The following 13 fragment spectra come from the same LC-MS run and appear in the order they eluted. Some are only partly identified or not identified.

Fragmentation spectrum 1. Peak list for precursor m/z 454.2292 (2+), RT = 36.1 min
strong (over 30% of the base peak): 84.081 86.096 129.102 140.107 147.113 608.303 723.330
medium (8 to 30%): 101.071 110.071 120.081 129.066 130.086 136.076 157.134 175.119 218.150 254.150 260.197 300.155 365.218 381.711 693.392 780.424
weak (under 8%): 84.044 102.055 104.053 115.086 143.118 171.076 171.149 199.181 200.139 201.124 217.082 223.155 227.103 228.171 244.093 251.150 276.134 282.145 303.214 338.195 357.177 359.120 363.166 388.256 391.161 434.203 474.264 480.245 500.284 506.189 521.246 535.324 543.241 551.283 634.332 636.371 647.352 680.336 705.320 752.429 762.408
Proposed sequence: K(prop)DGADFAK, low, 45%; (prop)-KDGADFAK, low, 40%
Assigned peaks (top candidate): 84.081 -> imm(K-NH3), 120.081 -> imm(F), 129.102 -> y1-H2O+, 130.086 -> y1-NH3+, 147.113 -> y1+, 157.134 -> a1+, 200.139 -> y2-H2O+, 201.124 -> y2-NH3+, 218.150 -> y2+, 244.093 -> internal-DGA, 282.145 -> b2-H2O+, 300.155 -> b2+, 357.177 -> b3+, 359.120 -> internal-DGAD, 365.218 -> y3+, 391.161 -> internal-GADF, 480.245 -> y4+, 543.241 -> b5+, 551.283 -> y5+, 608.303 -> y6+, 705.320 -> y7-H2O+, 723.330 -> y7+

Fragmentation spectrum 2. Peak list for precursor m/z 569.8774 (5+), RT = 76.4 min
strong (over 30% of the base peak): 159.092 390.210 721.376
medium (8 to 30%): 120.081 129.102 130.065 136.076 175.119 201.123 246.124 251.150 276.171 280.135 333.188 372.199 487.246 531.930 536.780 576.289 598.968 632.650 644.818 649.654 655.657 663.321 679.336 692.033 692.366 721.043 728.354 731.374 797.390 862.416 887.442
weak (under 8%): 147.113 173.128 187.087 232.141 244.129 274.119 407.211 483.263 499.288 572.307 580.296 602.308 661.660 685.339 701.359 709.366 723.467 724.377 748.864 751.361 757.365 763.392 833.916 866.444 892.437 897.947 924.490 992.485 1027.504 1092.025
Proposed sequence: KN(deam)NRQPYAVSELAGHQTSAESWGTGR, medium, 75%; KNN(deam)RQPYAVSELAGHQTSAESWGTGR, very low, 20%
Species: Homo sapiens
Assigned peaks (top candidate): 136.076 -> imm(Y), 159.092 -> imm(W), 175.119 -> y1+, 232.141 -> y2+, 244.129 -> b2+, 246.124 -> internal-SW-CO, 274.119 -> internal-SW, 280.135 -> y5-NH3++, 333.188 -> y3+, 372.199 -> y4-H2O+, 390.210 -> y4+, 487.246 -> b8++, 536.780 -> b9++, 576.289 -> y5+, 580.296 -> b10++, 598.968 -> b16+++, 632.650 -> b17+++, 644.818 -> b11++, 661.660 -> b18+++, 663.321 -> y6+, 685.339 -> b19+++, 701.359 -> b12++, 721.376 -> b6-H2O+, 728.354 -> b20+++, 757.365 -> b21+++, 833.916 -> b15++, 897.947 -> b16++, 1027.504 -> b19++, 1092.025 -> b20++

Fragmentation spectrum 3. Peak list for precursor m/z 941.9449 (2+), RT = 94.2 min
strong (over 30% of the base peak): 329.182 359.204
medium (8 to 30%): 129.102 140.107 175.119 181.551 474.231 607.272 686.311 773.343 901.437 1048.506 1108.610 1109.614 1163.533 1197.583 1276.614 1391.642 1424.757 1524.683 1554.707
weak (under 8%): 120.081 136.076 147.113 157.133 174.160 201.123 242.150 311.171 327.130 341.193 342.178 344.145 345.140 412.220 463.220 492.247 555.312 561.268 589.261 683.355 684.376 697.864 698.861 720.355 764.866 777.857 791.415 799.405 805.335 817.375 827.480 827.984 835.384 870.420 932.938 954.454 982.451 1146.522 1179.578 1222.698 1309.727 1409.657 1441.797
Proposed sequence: SGK(prop)YDLDFKSPDDPSR, fairly high, 90%
Modifications: propionylation on K3
Formula: C82H123N21O30
Bond coverage: 12 of 15
Species: Homo sapiens
Assigned peaks: 120.081 -> imm(F), 136.076 -> imm(Y), 175.119 -> y1+, 242.150 -> internal-GK(prop), 311.171 -> b3-H2O+, 329.182 -> b3+, 341.193 -> y3-H2O+, 342.178 -> y3-NH3+, 344.145 -> internal-DLD, 359.204 -> y3+, 463.220 -> internal-K(prop)YD, 474.231 -> y4+, 492.247 -> b4+, 589.261 -> y5+, 607.272 -> b5+, 686.311 -> y6+, 720.355 -> b6+, 773.343 -> y7+, 777.857 -> y13++, 817.375 -> b7-H2O+, 835.384 -> b7+, 901.437 -> y8+, 932.938 -> p-H2O++, 954.454 -> a8+, 982.451 -> b8+, 1048.506 -> y9+, 1163.533 -> y10+, 1179.578 -> b10-H2O+, 1197.583 -> b10+, 1276.614 -> y11+, 1391.642 -> y12+, 1409.657 -> b12+, 1524.683 -> b13+, 1554.707 -> y13+

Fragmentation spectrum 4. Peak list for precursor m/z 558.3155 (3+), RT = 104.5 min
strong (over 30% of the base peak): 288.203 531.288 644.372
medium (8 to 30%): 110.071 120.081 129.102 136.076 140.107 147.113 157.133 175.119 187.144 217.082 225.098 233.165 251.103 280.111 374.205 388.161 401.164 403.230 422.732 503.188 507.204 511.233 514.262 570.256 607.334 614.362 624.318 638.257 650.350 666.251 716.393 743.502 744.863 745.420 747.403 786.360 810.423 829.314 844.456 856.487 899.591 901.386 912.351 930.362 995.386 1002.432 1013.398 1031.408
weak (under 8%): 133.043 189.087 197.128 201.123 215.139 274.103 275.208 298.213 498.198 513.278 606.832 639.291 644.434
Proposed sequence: LK(prop)VFDGIPPPYDKK, fairly high, 90%
Modifications: propionylation on K2
Formula: C81H125N17O21
Bond coverage: 7 of 13
Assigned peaks: 120.081 -> imm(F), 129.102 -> y1-H2O+, 136.076 -> imm(Y), 147.113 -> y1+, 275.208 -> y2+, 298.213 -> b2+, 374.205 -> y6++, 422.732 -> y7++, 650.350 -> y5+, 716.393 -> b6+, 747.403 -> y6+, 844.456 -> y7+

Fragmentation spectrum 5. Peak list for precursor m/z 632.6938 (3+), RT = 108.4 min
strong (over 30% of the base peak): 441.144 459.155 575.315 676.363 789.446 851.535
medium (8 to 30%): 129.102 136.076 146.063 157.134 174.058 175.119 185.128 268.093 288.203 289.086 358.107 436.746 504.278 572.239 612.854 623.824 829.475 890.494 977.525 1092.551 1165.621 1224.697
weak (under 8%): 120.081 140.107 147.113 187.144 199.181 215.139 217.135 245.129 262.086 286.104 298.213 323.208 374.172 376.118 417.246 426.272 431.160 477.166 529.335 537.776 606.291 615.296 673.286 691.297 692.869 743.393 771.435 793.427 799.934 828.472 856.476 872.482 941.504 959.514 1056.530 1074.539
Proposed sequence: IAILTC(cam)PFEPPKPK(prop)TK, medium, 80%; IAILTC(cam)PFEPPKPKTK(prop), very low, 5%
Species: Homo sapiens
Assigned peaks (top candidate): 120.081 -> imm(F), 129.102 -> y1-H2O+, 147.113 -> y1+, 157.134 -> a2+, 185.128 -> b2+, 298.213 -> b3+, 426.272 -> y7++, 529.335 -> y4+, 612.854 -> y10++, 692.869 -> y11++, 743.393 -> y12++, 799.934 -> y13++, 851.535 -> y7+, 856.476 -> y14++, 1224.697 -> y10+

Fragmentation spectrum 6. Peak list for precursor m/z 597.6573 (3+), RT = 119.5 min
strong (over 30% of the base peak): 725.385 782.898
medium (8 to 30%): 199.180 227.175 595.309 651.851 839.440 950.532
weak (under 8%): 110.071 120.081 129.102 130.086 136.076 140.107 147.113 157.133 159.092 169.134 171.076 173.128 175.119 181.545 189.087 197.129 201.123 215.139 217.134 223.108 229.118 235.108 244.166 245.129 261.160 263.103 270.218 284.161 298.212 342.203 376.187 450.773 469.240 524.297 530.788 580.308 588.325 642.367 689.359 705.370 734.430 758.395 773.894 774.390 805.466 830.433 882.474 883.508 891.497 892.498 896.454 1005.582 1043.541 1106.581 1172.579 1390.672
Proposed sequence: LIDFLEC(cam)GK(prop)TNLRR, fairly high, 90%
Modifications: carbamidomethylation on C7 and propionylation on K9
Formula: C78H131N23O23S
Bond coverage: 8 of 13
Species: Homo sapiens
Assigned peaks: 120.081 -> imm(F), 175.119 -> y1+, 199.180 -> a2+, 201.123 -> internal-ID-CO, 227.175 -> b2+, 229.118 -> internal-ID, 235.108 -> internal-DF-CO, 261.160 -> internal-FL, 263.103 -> internal-DF, 342.203 -> b3+, 376.187 -> internal-IDF, 450.773 -> y7++, 530.788 -> y8++, 595.309 -> y9++, 642.367 -> y5-NH3+, 651.851 -> y10++, 725.385 -> y11++, 773.894 -> y12-H2O++, 774.390 -> y12-NH3++, 782.898 -> y12++, 830.433 -> y13-H2O++, 839.440 -> y13++, 883.508 -> y7-NH3+, 1043.541 -> y8-NH3+, 1172.579 -> y9-NH3+

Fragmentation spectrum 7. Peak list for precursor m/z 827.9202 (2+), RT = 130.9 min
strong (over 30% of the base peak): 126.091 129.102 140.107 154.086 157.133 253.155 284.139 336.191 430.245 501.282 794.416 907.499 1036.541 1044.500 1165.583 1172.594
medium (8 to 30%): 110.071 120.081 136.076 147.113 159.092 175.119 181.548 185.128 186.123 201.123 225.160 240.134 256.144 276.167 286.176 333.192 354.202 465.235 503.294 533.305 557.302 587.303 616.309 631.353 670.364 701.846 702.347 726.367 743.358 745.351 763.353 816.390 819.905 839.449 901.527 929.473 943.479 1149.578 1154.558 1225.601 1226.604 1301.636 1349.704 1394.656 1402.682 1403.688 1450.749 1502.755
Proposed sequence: not identified

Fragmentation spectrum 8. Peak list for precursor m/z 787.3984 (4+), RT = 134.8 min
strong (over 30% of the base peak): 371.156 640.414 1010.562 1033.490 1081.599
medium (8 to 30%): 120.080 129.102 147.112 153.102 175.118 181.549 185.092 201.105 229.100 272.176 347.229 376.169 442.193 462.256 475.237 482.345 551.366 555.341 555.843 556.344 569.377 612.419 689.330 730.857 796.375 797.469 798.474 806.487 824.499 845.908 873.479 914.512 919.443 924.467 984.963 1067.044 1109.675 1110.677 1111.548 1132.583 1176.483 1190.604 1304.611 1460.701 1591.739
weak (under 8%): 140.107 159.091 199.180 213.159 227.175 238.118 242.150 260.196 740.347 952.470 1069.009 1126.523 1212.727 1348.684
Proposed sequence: RVIISAPSADAPMFVMGVNHEK(cam)YDNSLK, low, 60%; RVIISAPSADAPMFVMGVNHEKYD(cam)NSLK, very low, 15%
Assigned peaks (top candidate): 120.080 -> b2-NH3++, 129.102 -> y1-H2O+, 147.112 -> y1+, 185.092 -> internal-PS, 199.180 -> internal-II-CO, 201.105 -> internal-PM-CO, 213.159 -> internal-VI, 227.175 -> internal-II, 229.100 -> internal-PM, 260.196 -> y2+, 347.229 -> y3+, 371.156 -> internal-PSAD, 376.169 -> internal-PMF, 442.193 -> internal-PSADA, 475.237 -> internal-PMFV, 482.345 -> b4+, 551.366 -> b5-H2O+, 569.377 -> b5+, 612.419 -> a6+, 640.414 -> b6+, 689.330 -> y17+++, 730.857 -> y12++, 796.375 -> y13++, 806.487 -> b8-H2O+, 824.499 -> b8+, 845.908 -> y14++, 919.443 -> y15++, 924.467 -> y7+, 984.963 -> y16++, 1010.562 -> b10+, 1033.490 -> y17++, 1069.009 -> y18++, 1081.599 -> b11+, 1126.523 -> y19++, 1304.611 -> y10+, 1460.701 -> y12+, 1591.739 -> y13+

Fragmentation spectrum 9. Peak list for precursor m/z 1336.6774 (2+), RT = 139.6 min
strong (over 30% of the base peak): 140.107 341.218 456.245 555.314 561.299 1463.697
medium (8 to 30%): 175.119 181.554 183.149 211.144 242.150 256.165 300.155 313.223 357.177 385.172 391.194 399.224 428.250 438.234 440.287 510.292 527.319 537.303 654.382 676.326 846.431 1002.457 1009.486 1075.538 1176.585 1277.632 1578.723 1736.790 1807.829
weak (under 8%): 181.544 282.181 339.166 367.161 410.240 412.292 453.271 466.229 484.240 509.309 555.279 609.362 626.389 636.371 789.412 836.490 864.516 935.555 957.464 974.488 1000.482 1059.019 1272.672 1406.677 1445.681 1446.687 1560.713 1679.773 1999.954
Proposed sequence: VDK(prop)GVVPLAGTDGETTTQGLDGLSER as its M+1 isotope, fairly high, 90%
Modifications: propionylation on K3
Formula: C112H187N31O44
Bond coverage: 20 of 25
Species: Homo sapiens
Assigned peaks: 175.119 -> y1+, 183.149 -> internal-PL-CO, 211.144 -> internal-PL, 242.150 -> internal-K(prop)G, 256.165 -> internal-GVV, 282.181 -> internal-PLA, 300.155 -> internal-DK(prop), 341.218 -> internal-K(prop)GV, 357.177 -> internal-DK(prop)G, 391.194 -> y3+, 399.224 -> b3+, 428.250 -> a4+, 438.234 -> b4-H2O+, 440.287 -> internal-K(prop)GVV, 456.245 -> b4+, 527.319 -> a5+, 537.303 -> b5-H2O+, 555.279 -> internal-PLAGTD, 555.314 -> b5+, 561.299 -> y5+, 626.389 -> a6+, 636.371 -> b6-H2O+, 654.382 -> b6+, 676.326 -> y6+, 789.412 -> y7+, 846.431 -> y8+, 864.516 -> b8+, 935.555 -> b9+, 957.464 -> y9-NH3+, 974.488 -> y9+, 1000.482 -> y20-H2O++, 1009.486 -> y20++, 1059.019 -> y21++, 1075.538 -> y10+, 1176.585 -> y11+, 1277.632 -> y12+, 1406.677 -> y13+, 1445.681 -> y14-H2O+, 1446.687 -> y14-H2O+ iso1, 1463.697 -> y14+, 1560.713 -> y15-H2O+, 1578.723 -> y15+, 1679.773 -> y16+, 1736.790 -> y17+, 1807.829 -> y18+, 1999.954 -> y20-H2O+

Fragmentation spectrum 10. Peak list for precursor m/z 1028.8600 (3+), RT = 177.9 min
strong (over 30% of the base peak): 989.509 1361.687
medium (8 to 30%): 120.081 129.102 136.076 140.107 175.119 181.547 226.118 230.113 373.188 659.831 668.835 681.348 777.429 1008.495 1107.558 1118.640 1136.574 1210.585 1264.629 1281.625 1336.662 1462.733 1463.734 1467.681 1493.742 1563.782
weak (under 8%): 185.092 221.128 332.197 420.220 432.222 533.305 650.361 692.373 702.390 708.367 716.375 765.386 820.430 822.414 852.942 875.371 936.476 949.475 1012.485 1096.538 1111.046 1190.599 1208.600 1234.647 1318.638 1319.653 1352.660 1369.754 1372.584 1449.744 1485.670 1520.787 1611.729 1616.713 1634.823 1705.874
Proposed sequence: GTLK(prop)GHN(deam)GWVTQIATTPQFPDMILSASR as its M+1 isotope, low, 40%
Assigned peaks: 120.081 -> imm(F), 175.119 -> y1+, 226.118 -> internal-PQ, 230.113 -> internal-TQ, 373.188 -> internal-PQF, 420.220 -> y4+, 533.305 -> y5+, 650.361 -> b6+, 659.831 -> b12-H2O++, 668.835 -> b12++, 681.348 -> y12++, 716.375 -> b13-H2O++, 765.386 -> b7+, 777.429 -> y7+, 822.414 -> b8+, 852.942 -> b16-H2O++, 989.509 -> y9+, 1008.495 -> b9+, 1107.558 -> b10+, 1136.574 -> y10+, 1190.599 -> b11-H2O+, 1208.600 -> b11+, 1210.585 -> b22-H2O++, 1264.629 -> y11+, 1336.662 -> b12+, 1361.687 -> y12+, 1449.744 -> b13+, 1462.733 -> y13+, 1463.734 -> y13+ iso1, 1520.787 -> b14+, 1563.782 -> y14+, 1634.823 -> y15+

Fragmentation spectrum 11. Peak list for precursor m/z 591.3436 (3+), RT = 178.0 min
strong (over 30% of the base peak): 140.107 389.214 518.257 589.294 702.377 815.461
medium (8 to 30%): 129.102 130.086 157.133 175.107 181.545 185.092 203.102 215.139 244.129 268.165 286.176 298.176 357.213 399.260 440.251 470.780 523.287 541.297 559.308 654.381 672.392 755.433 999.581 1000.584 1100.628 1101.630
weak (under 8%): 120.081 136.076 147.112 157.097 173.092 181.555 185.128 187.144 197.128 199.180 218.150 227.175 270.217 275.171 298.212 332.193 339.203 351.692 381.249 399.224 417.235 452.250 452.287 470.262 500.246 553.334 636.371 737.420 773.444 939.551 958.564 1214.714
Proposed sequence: TTLTAAITK(prop)ILAEGGGAK, fairly high, 90%
Modifications: propionylation on K9
Formula: C78H138N20O26
Bond coverage: 14 of 17
Species: Homo sapiens
Assigned peaks: 129.102 -> y1-H2O+, 130.086 -> y1-NH3+, 147.112 -> y1+, 157.133 -> internal-AI-CO, 173.092 -> internal-TA, 175.107 -> a2+, 185.092 -> b2-H2O+, 185.128 -> internal-AI, 187.144 -> internal-TL-CO, 197.128 -> internal-TL-H2O, 199.180 -> internal-IL-CO, 203.102 -> b2+, 215.139 -> internal-TL, 218.150 -> y2+, 227.175 -> internal-IL, 244.129 -> internal-TAA, 268.165 -> internal-TK(prop)-H2O, 270.217 -> internal-K(prop)I-CO, 275.171 -> y3+, 286.176 -> internal-TK(prop), 298.176 -> b3-H2O+, 298.212 -> internal-K(prop)I, 332.193 -> y4+, 351.692 -> y8++, 357.213 -> internal-LTAA, 381.249 -> internal-ITK(prop)-H2O, 389.214 -> y5+, 399.224 -> b4-H2O+, 399.260 -> internal-ITK(prop), 417.235 -> b4+, 470.262 -> b5-H2O+, 500.246 -> y6-H2O+, 518.257 -> y6+, 541.297 -> b6-H2O+, 559.308 -> b6+, 589.294 -> y7+, 654.381 -> b7-H2O+, 672.392 -> b7+, 702.377 -> y8+, 755.433 -> b8-H2O+, 773.444 -> b8+, 815.461 -> y9+, 939.551 -> b9-H2O+, 999.581 -> y10+, 1000.584 -> y10+ iso1, 1100.628 -> y11+

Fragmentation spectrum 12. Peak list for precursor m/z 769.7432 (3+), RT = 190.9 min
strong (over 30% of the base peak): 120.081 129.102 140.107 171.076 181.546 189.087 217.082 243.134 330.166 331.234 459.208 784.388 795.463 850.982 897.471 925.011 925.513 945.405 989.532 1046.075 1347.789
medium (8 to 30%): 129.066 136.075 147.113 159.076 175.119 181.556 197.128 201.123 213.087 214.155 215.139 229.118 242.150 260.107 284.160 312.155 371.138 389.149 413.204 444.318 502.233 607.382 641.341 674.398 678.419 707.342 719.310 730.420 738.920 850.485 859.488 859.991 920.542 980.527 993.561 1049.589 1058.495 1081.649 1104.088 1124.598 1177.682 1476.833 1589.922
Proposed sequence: TDLEMQIEGLKEELAYLK(prop)K, fairly high, 90%
Modifications: propionylation on K18
Formula: C103H171N23O34S
Bond coverage: 15 of 18
Species: Homo sapiens
Assigned peaks: 129.102 -> y1-H2O+, 136.075 -> imm(Y), 147.113 -> y1+, 189.087 -> a2+, 201.123 -> internal-DL-CO, 214.155 -> internal-QI-CO, 215.139 -> internal-LE-CO, 217.082 -> b2+, 229.118 -> internal-DL, 242.150 -> internal-QI, 243.134 -> internal-LE, 260.107 -> internal-MQ, 312.155 -> b3-H2O+, 330.166 -> b3+, 331.234 -> y2+, 371.138 -> internal-EMQ-H2O, 389.149 -> internal-EMQ, 444.318 -> y3+, 459.208 -> b4+, 502.233 -> internal-LEMQ, 607.382 -> y4+, 674.398 -> y11++, 678.419 -> y5+, 738.920 -> y12++, 795.463 -> y13++, 850.485 -> y14-H2O++, 850.982 -> y14-NH3++, 859.488 -> y14++, 859.991 -> y14++ iso1, 920.542 -> y7+, 925.011 -> y15++, 925.513 -> y15++ iso1, 980.527 -> y16-H2O++, 989.532 -> y16++, 1046.075 -> y17++, 1049.589 -> y8+, 1177.682 -> y9+, 1347.789 -> y11+, 1476.833 -> y12+, 1589.922 -> y13+

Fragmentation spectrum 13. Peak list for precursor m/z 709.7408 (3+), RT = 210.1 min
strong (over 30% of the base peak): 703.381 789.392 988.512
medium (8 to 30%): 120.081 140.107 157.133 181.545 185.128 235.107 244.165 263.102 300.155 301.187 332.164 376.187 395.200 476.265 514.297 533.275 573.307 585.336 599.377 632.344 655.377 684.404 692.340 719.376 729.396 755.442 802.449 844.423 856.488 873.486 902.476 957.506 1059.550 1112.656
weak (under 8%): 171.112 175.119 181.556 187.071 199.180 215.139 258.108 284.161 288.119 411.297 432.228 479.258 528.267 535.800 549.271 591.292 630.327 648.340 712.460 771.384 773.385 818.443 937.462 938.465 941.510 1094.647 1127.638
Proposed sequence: STLLK(prop)LLTGELLPTDGMIR, fairly high, 90%
Modifications: propionylation on K5
Formula: C95H167N23O29S
Bond coverage: 9 of 18
Species: Homo sapiens
Assigned peaks: 175.119 -> y1+, 284.161 -> b3-H2O+, 288.119 -> internal-TGE, 300.155 -> internal-GEL, 395.200 -> y7++, 411.297 -> internal-LLK(prop), 476.265 -> y4+, 591.292 -> y5+, 599.377 -> b5+, 692.340 -> y6+, 712.460 -> b6+, 771.384 -> y7-H2O+, 789.392 -> y7+, 902.476 -> y8+, 1094.647 -> b10-H2O+, 1112.656 -> b10+

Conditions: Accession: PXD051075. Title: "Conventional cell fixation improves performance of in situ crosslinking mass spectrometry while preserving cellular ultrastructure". The study covers Escherichia coli and Homo sapiens. Protease used: trypsin. Tandem mass spectra were obtained on Orbitrap Eclipse by means of HCD fragmentation.